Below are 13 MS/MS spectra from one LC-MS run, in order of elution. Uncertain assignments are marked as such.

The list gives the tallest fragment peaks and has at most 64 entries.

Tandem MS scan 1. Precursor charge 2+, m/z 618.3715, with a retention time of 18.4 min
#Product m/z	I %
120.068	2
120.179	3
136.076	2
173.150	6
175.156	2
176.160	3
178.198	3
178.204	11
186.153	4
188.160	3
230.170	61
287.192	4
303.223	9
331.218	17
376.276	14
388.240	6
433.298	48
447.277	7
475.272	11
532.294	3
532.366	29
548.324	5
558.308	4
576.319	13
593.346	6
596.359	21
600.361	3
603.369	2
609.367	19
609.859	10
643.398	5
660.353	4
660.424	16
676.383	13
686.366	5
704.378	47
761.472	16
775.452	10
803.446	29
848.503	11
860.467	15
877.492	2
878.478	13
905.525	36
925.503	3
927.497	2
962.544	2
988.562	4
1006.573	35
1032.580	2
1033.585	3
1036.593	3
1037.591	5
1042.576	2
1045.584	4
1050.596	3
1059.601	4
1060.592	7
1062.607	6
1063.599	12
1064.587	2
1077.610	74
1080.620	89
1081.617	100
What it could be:
#1 [TMT6plex]-TGSTQVGK[TMT6plex] [0.99]
Formula: C47[13C]8H96N12[15N]2O17
Share of listed intensity explained: 50%
Cleavages seen: 7 of 7
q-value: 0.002
Stretches of unproven order: none
What each peak is: 376.276 [y1]; 433.298 [y2]; 532.366 [y3]; 660.424 [y4]; 761.472 [y5]; 848.503 [y6]; 905.525 [y7]; 331.218 [b1]; 388.240 [b2]; 475.272 [b3]; 576.319 [b4]; 704.378 [b5]; 803.446 [b6]; 860.467 [b7]; 643.398 [y4-NH3]; 558.308 [b4-H2O]; 686.366 [b5-H2O]; 303.223 [a1]; 447.277 [a3]; 548.324 [a4]; 676.383 [a5]; 775.452 [a6]; 609.367 [prec-H2O++]; 609.859 [prec-NH3++]; 230.170 [whole tag]

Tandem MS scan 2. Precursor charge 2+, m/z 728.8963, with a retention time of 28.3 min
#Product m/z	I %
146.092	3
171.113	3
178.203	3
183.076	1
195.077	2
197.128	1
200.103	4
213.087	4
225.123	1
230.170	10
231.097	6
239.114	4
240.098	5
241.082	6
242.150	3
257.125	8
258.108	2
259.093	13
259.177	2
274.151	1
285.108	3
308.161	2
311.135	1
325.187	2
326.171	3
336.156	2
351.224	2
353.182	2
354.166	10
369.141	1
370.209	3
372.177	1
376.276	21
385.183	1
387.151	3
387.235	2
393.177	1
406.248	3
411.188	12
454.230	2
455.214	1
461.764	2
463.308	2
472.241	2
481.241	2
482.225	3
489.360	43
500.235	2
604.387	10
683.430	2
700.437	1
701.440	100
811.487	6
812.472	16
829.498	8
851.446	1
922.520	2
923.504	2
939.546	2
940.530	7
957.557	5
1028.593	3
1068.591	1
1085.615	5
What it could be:
#1 EELGAQQPDLK[TMT6plex] [0.99]
Formula: C60[13C]4H106N15[15N]O22
Share of listed intensity explained: 84%
Cleavages seen: 9 of 10
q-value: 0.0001
Protein: Sepiapterin reductase (Spr, Q64105)
Stretches of unproven order: none
What each peak is: 376.276 [y1]; 489.360 [y2]; 604.387 [y3]; 701.440 [y4]; 829.498 [y5]; 957.557 [y6]; 1028.593 [y7]; 1085.615 [y8]; 259.093 [b2]; 372.177 [b3]; 500.235 [b5]; 683.430 [y4-H2O]; 811.487 [y5-H2O]; 812.472 [y5-NH3]; 406.248 [y5-H2O++]; 939.546 [y6-H2O]; 940.530 [y6-NH3]; 1068.591 [y8-NH3]; 241.082 [b2-H2O]; 354.166 [b3-H2O]; 411.188 [b4-H2O]; 482.225 [b5-H2O]; 231.097 [a2]; 472.241 [a5]; 171.113 [internal LG]; 200.103 [internal AQ]; 213.087 [internal PD]; 242.150 [internal LGA]; 257.125 [internal QQ]; 326.171 [internal PDL]; 370.209 [internal LGAQ]; 385.183 [internal GAQQ]; 454.230 [internal QPDL]; 230.170 [whole tag]

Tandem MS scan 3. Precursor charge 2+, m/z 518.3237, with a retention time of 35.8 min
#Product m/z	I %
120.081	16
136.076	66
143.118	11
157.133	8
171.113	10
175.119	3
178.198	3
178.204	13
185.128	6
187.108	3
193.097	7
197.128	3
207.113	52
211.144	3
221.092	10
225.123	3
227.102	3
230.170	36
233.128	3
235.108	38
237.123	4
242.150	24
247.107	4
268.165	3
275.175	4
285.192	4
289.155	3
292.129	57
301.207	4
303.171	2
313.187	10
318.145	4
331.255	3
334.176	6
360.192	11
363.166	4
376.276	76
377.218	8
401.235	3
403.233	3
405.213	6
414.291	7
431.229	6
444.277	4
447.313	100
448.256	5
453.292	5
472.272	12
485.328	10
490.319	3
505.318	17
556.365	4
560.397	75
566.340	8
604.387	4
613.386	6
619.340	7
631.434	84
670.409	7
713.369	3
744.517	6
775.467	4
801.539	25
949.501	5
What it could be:
#1 AYGLALAK[TMT6plex] [0.99]
Formula: C46[13C]4H83N10[15N]O12
Share of listed intensity explained: 75%
Cleavages seen: 6 of 7
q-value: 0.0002
Stretches of unproven order: A1-Y2
What each peak is: 376.276 [y1]; 447.313 [y2]; 560.397 [y3]; 631.434 [y4]; 744.517 [y5]; 801.539 [y6]; 235.108 [b2]; 292.129 [b3]; 405.213 [b4]; 207.113 [a2]; 377.218 [a4]; 143.118 [internal GL-CO]; 157.133 [internal LA-CO]; 171.113 [internal GL]; 185.128 [internal LA]; 193.097 [internal YG-CO]; 221.092 [internal YG]; 242.150 [internal GLA]; 334.176 [internal YGL]; 136.076 [Imm-Y]; 230.170 [whole tag]

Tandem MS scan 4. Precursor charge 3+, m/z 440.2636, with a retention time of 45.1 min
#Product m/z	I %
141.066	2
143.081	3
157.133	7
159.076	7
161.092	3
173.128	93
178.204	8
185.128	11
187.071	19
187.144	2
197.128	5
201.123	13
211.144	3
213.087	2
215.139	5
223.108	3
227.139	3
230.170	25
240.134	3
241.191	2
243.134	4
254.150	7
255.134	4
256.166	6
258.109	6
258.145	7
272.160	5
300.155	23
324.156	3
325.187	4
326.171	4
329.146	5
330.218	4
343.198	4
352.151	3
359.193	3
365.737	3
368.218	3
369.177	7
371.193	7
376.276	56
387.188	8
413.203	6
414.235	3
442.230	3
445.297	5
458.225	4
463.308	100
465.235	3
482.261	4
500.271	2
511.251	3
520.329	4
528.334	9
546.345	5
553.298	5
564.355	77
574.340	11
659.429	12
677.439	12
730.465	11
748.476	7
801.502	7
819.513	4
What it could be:
#1 SLGEIAALTSK[TMT6plex] [0.99]
Formula: C55[13C]4H104N13[15N]O19
Share of listed intensity explained: 83%
Cleavages seen: 9 of 10
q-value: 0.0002
Protein: Vinculin (Vcl, Q64727)
Stretches of unproven order: S1-L2
What each peak is: 376.276 [y1]; 463.308 [y2]; 564.355 [y3]; 677.439 [y4]; 748.476 [y5]; 819.513 [y6]; 201.123 [b2]; 258.145 [b3]; 387.188 [b4]; 500.271 [b5]; 445.297 [y2-H2O]; 546.345 [y3-H2O]; 659.429 [y4-H2O]; 330.218 [y4-H2O++]; 730.465 [y5-H2O]; 365.737 [y5-H2O++]; 801.502 [y6-H2O]; 240.134 [b3-H2O]; 369.177 [b4-H2O]; 482.261 [b5-H2O]; 553.298 [b6-H2O]; 173.128 [a2]; 359.193 [a4]; 143.081 [internal AA]; 157.133 [internal IA-CO]; 159.076 [internal GE-CO]; 185.128 [internal IA]; 187.071 [internal GE]; 187.144 [internal LT-CO]; 197.128 [internal LT-H2O]; 215.139 [internal LT]; 243.134 [internal EI]; 256.166 [internal IAA]; 300.155 [internal LGE]; 371.193 [internal GEIA]; 230.170 [whole tag]

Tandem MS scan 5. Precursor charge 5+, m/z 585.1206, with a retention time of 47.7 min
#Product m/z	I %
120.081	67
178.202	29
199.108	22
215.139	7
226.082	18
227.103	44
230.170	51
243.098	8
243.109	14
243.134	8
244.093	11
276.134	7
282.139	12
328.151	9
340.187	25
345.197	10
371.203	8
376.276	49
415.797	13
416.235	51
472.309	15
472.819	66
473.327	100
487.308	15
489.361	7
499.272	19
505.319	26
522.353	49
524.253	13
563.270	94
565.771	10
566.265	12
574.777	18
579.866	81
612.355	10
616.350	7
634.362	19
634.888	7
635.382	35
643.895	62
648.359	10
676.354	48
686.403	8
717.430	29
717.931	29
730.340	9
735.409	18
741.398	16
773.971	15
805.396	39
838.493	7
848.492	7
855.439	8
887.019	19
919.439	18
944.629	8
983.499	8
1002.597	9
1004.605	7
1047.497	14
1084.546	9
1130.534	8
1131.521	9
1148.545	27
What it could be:
#1 [TMT6plex]-DAM[Oxidation]LENQTPELFQDVNK[TMT6plex]PK[TMT6plex] at M+1 [0.99]
Formula: C120[13C]12H213N28[15N]3O40S
Share of listed intensity explained: 85%
Cleavages seen: 18 of 18
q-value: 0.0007
Protein: Fatty acid synthase (Fasn, P19096)
Stretches of unproven order: none
What each peak is: 376.276 [y1]; 473.327 [y2]; 415.797 [y3++]; 944.629 [y4]; 472.819 [y4++]; 522.353 [y5++]; 579.866 [y6++]; 643.895 [y7++]; 717.430 [y8++]; 773.971 [y9++]; 838.493 [y10++]; 887.019 [y11++]; 345.197 [b1]; 416.235 [b2]; 563.270 [b3]; 676.354 [b4]; 805.396 [b5]; 919.439 [b6]; 1047.497 [b7]; 1148.545 [b8]; 634.888 [y7-H2O++]; 635.382 [y7-NH3++]; 499.272 [b3-CH4SO]; 612.355 [b4-CH4SO]; 741.398 [b5-CH4SO]; 855.439 [b6-CH4SO]; 983.499 [b7-CH4SO]; 1084.546 [b8-CH4SO]; 1130.534 [b8-H2O]; 1131.521 [b8-NH3]; 648.359 [a4]; 199.108 [internal TP]; 215.139 [internal LE-CO]; 226.082 [internal EN-H2O]; 227.103 [internal PE]; 243.109 [internal NQ]; 243.134 [internal LE]; 244.093 [internal EN]; 276.134 [internal FQ]; 328.151 [internal TPE]; 340.187 [internal PEL]; 472.309 [internal NK[TMT6plex]]; 686.403 [internal DVNK[TMT6plex]]; 730.340 [internal PELFQD]; 120.081 [Imm-F]; 230.170 [whole tag]; 717.931 [y8++ 13C]

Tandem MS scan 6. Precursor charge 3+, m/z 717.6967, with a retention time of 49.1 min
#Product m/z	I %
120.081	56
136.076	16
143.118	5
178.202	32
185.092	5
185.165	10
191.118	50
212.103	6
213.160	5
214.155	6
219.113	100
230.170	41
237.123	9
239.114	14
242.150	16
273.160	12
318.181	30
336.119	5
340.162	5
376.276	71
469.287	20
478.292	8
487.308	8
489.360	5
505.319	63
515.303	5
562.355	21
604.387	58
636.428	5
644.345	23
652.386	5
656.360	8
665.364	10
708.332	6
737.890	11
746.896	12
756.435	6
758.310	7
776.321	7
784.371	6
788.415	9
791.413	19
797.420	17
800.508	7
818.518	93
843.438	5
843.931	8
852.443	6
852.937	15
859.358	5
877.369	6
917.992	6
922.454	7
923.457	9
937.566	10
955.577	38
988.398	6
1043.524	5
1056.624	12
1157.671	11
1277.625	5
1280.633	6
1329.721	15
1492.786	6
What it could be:
#1 [TMT6plex]-DGLEFMQQSEGHWK[TMT6plex] at M+1 [0.99]
Formula: C90[13C]8H146N22[15N]2O28S
Share of listed intensity explained: 24%
Cleavages seen: 7 of 13
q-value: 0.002
Protein: Tetratricopeptide repeat protein 38 (Ttc38, A3KMP2)
Stretches of unproven order: D1-L3, Q7-E10, G11-H12
What each peak is: 376.276 [y1]; 562.355 [y2]; 756.435 [y4]; 515.303 [b3]; 644.345 [b4]; 791.413 [b5]; 922.454 [b6]; 487.308 [a3]; 120.081 [Imm-F]; 230.170 [whole tag]; 923.457 [b6 13C]

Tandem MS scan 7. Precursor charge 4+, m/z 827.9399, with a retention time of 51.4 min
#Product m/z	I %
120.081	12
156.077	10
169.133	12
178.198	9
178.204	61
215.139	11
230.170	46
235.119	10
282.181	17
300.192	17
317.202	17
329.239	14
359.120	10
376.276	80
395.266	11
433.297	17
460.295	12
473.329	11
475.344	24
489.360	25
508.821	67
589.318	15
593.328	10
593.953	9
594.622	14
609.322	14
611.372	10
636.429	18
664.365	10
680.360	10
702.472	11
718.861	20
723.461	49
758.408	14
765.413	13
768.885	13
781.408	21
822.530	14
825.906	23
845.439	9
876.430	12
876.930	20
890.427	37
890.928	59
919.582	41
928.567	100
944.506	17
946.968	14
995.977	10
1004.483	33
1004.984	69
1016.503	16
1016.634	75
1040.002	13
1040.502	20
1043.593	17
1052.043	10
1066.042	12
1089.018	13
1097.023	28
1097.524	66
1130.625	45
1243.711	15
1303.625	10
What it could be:
#1 [TMT6plex]-SPHQNRLDEETNELDANVPPVSFLK[TMT6plex] at M+1 [0.99]
Formula: C139[13C]8H233N37[15N]2O47
Share of listed intensity explained: 57%
Cleavages seen: 16 of 24
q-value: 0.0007
Protein: Phosphatidylcholine translocator ABCB4 (Abcb4, P21440)
Stretches of unproven order: P2-D8, E9-T11
What each peak is: 376.276 [y1]; 489.360 [y2]; 636.429 [y3]; 723.461 [y4]; 822.530 [y5]; 919.582 [y6]; 460.295 [y6++]; 1016.634 [y7]; 508.821 [y7++]; 317.202 [b1]; 589.318 [b8++]; 768.885 [b11++]; 825.906 [b12++]; 890.427 [b13++]; 593.953 [b13+++]; 946.968 [b14++]; 1004.483 [b15++]; 1040.002 [b16++]; 1097.023 [b17++]; 995.977 [b15-NH3++]; 235.119 [internal PH]; 120.081 [Imm-F]; 230.170 [whole tag]; 890.928 [b13++ 13C]; 1004.984 [b15++ 13C]; 1040.502 [b16++ 13C]; 1097.524 [b17++ 13C]

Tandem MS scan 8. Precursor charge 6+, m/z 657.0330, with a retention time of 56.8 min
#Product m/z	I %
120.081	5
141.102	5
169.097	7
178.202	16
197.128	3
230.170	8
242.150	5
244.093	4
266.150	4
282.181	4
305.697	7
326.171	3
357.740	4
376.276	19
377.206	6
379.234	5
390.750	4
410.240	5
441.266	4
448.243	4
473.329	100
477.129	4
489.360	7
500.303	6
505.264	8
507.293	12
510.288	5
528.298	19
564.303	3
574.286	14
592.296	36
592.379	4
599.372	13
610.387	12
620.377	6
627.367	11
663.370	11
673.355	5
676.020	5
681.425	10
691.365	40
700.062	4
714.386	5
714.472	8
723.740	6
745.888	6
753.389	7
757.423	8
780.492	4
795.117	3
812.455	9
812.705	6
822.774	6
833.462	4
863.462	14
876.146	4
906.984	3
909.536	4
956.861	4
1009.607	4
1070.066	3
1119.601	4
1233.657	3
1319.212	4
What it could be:
#1 [TMT6plex]-M[Oxidation]AGSVPPALQLQDLTALEERHPDLVVEVAHPK[TMT6plex] at M+2 [0.90]
Formula: C169[13C]8H290N44[15N]2O52S
Share of listed intensity explained: 69%
Cleavages seen: 11 of 31
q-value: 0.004
Protein: Aspartate dehydrogenase domain-containing protein (Aspdh, Q9DCQ2)
Stretches of unproven order: P6-V26
What each peak is: 376.276 [y1]; 473.329 [y2]; 610.387 [y3]; 305.697 [y3++]; 681.425 [y4]; 780.492 [y5]; 390.750 [y5++]; 909.536 [y6]; 377.206 [b1]; 448.243 [b2]; 505.264 [b3]; 592.296 [b4]; 691.365 [b5]; 592.379 [y3-H2O]; 441.266 [b3-CH4SO]; 528.298 [b4-CH4SO]; 574.286 [b4-H2O]; 627.367 [b5-CH4SO]; 673.355 [b5-H2O]; 564.303 [a4]; 663.370 [a5]; 141.102 [internal PA-CO]; 169.097 [internal PA]; 197.128 [internal VP]; 242.150 [internal LQ]; 244.093 [internal QD]; 266.150 [internal PPA]; 282.181 [internal PAL]; 326.171 [internal PDL]; 379.234 [internal PPAL]; 410.240 [internal PALQ]; 507.293 [internal PPALQ]; 620.377 [internal PPALQL]; 230.170 [whole tag]

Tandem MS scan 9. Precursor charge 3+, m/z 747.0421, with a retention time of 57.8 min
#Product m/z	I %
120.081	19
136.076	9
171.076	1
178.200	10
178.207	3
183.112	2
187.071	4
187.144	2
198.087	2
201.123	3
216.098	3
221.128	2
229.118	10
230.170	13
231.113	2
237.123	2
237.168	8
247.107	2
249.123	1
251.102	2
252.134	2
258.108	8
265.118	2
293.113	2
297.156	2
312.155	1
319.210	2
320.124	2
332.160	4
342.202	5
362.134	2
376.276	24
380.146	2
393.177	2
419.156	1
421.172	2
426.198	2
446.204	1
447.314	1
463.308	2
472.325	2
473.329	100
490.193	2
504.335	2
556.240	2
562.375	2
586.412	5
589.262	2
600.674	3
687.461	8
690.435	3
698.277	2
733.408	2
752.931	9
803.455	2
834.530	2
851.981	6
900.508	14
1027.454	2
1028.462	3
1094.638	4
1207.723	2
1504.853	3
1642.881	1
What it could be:
#1 AGEYSVTYDGFNTFTIPK[TMT6plex] [0.90]
Formula: C101[13C]4H152N21[15N]O32
Share of listed intensity explained: 67%
Cleavages seen: 7 of 17
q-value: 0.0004
Stretches of unproven order: A1-E3, S5-T13
What each peak is: 376.276 [y1]; 473.329 [y2]; 237.168 [y2++]; 586.412 [y3]; 687.461 [y4]; 834.530 [y5]; 258.108 [b3]; 421.172 [b4]; 490.193 [b5-H2O]; 589.262 [b6-H2O]; 393.177 [a4]; 183.112 [internal VT-H2O]; 187.071 [internal GE]; 198.087 [internal NT-H2O]; 201.123 [internal VT]; 216.098 [internal NT]; 221.128 [internal TF-CO]; 231.113 [internal TF-H2O]; 237.123 [internal TY-CO]; 247.107 [internal TY-H2O]; 249.123 [internal TF]; 251.102 [internal YS]; 265.118 [internal TY]; 293.113 [internal EY]; 320.124 [internal DGF]; 362.134 [internal EYS-H2O]; 380.146 [internal EYS]; 120.081 [Imm-F]; 136.076 [Imm-Y]; 230.170 [whole tag]

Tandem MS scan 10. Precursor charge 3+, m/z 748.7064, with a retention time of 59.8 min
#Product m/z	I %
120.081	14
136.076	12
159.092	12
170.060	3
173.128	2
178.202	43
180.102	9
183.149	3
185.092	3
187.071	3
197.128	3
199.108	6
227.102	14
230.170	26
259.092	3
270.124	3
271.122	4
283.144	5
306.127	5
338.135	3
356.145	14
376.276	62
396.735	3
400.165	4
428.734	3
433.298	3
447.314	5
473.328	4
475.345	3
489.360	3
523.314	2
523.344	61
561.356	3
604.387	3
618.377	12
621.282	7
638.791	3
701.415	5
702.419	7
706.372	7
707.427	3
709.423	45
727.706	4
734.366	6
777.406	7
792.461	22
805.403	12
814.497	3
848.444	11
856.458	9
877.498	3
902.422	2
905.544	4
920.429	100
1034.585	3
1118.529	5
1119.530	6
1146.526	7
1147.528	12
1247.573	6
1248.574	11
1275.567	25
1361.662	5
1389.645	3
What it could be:
#1 MREFGIADPEEIM[Oxidation]WFK[TMT6plex] [0.99]
Formula: C100[13C]4H155N22[15N]O28S2
Share of listed intensity explained: 72%
Cleavages seen: 10 of 15
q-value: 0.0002
Stretches of unproven order: M1-G5, P9-E10
What each peak is: 376.276 [y1]; 523.344 [y2]; 709.423 [y3]; 856.458 [y4]; 428.734 [y4++]; 621.282 [b5]; 734.366 [b6]; 805.403 [b7]; 920.429 [b8]; 1146.526 [b10]; 1275.567 [b11]; 792.461 [y4-CH4SO]; 396.735 [y4-CH4SO++]; 905.544 [y5-CH4SO]; 1034.585 [y6-CH4SO]; 271.122 [b2-NH3]; 400.165 [b3-NH3]; 902.422 [b8-H2O]; 706.372 [a6]; 777.406 [a7]; 1118.529 [a10]; 1247.573 [a11]; 187.071 [internal AD]; 199.108 [internal PE-CO]; 227.102 [internal PE]; 259.092 [internal EE]; 338.135 [internal PEE-H2O]; 356.145 [internal PEE]; 120.081 [Imm-F]; 159.092 [Imm-W]; 230.170 [whole tag]; 1119.530 [a10 13C]

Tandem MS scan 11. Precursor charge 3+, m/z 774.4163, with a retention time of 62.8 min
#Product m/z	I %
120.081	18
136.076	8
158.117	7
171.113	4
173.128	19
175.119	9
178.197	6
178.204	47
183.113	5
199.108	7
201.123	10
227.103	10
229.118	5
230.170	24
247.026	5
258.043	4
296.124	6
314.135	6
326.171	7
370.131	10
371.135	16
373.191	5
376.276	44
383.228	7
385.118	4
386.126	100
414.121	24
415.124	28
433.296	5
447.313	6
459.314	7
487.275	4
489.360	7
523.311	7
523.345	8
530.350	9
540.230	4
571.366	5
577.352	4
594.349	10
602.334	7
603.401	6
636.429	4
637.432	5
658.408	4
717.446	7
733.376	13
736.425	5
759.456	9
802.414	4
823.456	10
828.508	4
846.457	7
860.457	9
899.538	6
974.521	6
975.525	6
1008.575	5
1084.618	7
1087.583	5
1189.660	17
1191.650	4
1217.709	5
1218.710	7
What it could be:
#1 [TMT6plex]-EIDSSVLNVAVTGETGSGK[TMT6plex] [0.35]
#2 other [0.65]
What each peak is: 376.276 [y1]; 433.296 [y2]; 577.352 [y4]; 860.457 [b6]; 1087.583 [b8]; 846.457 [y7-H2O]; 230.170 [whole tag]

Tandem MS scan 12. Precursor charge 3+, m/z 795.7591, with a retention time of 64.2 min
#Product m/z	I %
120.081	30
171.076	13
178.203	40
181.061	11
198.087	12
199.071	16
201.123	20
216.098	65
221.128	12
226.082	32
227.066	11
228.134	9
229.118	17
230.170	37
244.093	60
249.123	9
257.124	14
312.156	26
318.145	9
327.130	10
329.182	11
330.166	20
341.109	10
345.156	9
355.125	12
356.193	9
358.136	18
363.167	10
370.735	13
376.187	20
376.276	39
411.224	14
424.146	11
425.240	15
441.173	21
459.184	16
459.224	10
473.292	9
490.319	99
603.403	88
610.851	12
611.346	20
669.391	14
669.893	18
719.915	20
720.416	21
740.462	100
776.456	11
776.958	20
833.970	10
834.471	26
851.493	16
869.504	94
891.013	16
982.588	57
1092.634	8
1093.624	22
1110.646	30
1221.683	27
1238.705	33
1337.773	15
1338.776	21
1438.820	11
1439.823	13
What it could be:
#1 NENTFLDLTVQQIEHLNK[TMT6plex] [0.99]
Formula: C102[13C]4H170N27[15N]O34
Share of listed intensity explained: 86%
Cleavages seen: 15 of 17
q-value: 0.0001
Protein: UTP--glucose-1-phosphate uridylyltransferase (Ugp2, Q91ZJ5)
Stretches of unproven order: N1-E2, F5-L6
What each peak is: 376.276 [y1]; 490.319 [y2]; 603.403 [y3]; 740.462 [y4]; 370.735 [y4++]; 869.504 [y5]; 982.588 [y6]; 1110.646 [y7]; 1238.705 [y8]; 1337.773 [y9]; 669.391 [y9++]; 1438.820 [y10]; 719.915 [y10++]; 776.456 [y11++]; 833.970 [y12++]; 244.093 [b2]; 358.136 [b3]; 459.184 [b4]; 473.292 [y2-NH3]; 851.493 [y5-H2O]; 1092.634 [y7-H2O]; 1093.624 [y7-NH3]; 1221.683 [y8-NH3]; 610.851 [y8-H2O++]; 611.346 [y8-NH3++]; 226.082 [b2-H2O]; 227.066 [b2-NH3]; 341.109 [b3-NH3]; 441.173 [b4-H2O]; 216.098 [a2]; 201.123 [internal TV]; 221.128 [internal TF-CO]; 228.134 [internal VQ]; 229.118 [internal LD]; 249.123 [internal TF]; 257.124 [internal QQ]; 312.156 [internal DLT-H2O]; 329.182 [internal TVQ]; 330.166 [internal DLT]; 345.156 [internal NTF-H2O]; 356.193 [internal VQQ]; 363.167 [internal NTF]; 376.187 [internal FLD]; 120.081 [Imm-F]; 230.170 [whole tag]; 669.893 [y9++ 13C]; 720.416 [y10++ 13C]; 776.958 [y11++ 13C]; 1338.776 [y9 13C]; 1439.823 [y10 13C]

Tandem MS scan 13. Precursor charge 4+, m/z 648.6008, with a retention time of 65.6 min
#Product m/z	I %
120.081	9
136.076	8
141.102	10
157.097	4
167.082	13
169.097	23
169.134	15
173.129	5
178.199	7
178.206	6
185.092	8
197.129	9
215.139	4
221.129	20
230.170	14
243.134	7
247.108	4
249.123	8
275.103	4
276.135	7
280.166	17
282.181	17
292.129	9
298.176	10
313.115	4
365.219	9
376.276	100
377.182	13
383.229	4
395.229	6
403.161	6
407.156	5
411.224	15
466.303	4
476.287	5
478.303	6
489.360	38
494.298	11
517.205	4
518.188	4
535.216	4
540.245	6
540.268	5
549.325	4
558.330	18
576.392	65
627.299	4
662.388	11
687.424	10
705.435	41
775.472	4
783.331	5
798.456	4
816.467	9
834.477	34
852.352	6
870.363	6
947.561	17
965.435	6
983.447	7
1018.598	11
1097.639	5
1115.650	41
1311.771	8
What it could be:
#1 TFQYQDSLPSLPVPALEESLK[TMT6plex] [0.99]
Formula: C116[13C]4H188N25[15N]O37
Share of listed intensity explained: 91%
Cleavages seen: 15 of 20
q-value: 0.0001
Protein: Peroxisomal carnitine O-octanoyltransferase (Crot, Q9DC50)
Stretches of unproven order: T1-F2, Q5-D6, P9-L11, P12-V13
What each peak is: 376.276 [y1]; 489.360 [y2]; 576.392 [y3]; 705.435 [y4]; 834.477 [y5]; 947.561 [y6]; 1018.598 [y7]; 1115.650 [y8]; 558.330 [y8++]; 1311.771 [y10]; 249.123 [b2]; 377.182 [b3]; 540.245 [b4]; 783.331 [b6]; 870.363 [b7]; 983.447 [b8]; 687.424 [y4-H2O]; 816.467 [y5-H2O]; 1097.639 [y8-H2O]; 549.325 [y8-H2O++]; 852.352 [b7-H2O]; 965.435 [b8-H2O]; 221.129 [a2]; 141.102 [internal PA-CO]; 157.097 [internal PS-CO]; 167.082 [internal PS-H2O]; 169.097 [internal PA]; 169.134 [internal PV-CO]; 185.092 [internal PS]; 197.129 [internal PV]; 215.139 [internal LE-CO]; 243.134 [internal LE]; 276.135 [internal FQ]; 280.166 [internal SLP-H2O]; 282.181 [internal PAL]; 292.129 [internal QY]; 298.176 [internal SLP]; 365.219 [internal PVPA]; 395.229 [internal PSLP]; 407.156 [internal YQD]; 411.224 [internal PALE]; 478.303 [internal PVPAL]; 494.298 [internal PSLPV]; 535.216 [internal QYQD]; 540.268 [internal PALEE]; 627.299 [internal PALEES]; 120.081 [Imm-F]; 136.076 [Imm-Y]; 230.170 [whole tag]

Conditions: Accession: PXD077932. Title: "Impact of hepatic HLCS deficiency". Taxon: Mus musculus. Conditions of this sample: run type: fraction series; material: liver; genotype: Hlcs floxed; time: 24 h fasted; tmt mix: eGFP-injected control and iCre-injected Hlcs liver knockout; fraction: 2. Cleavage enzyme: trypsin. The measurements used Orbitrap Fusion Lumos as the mass spectrometer and HCD for fragmentation.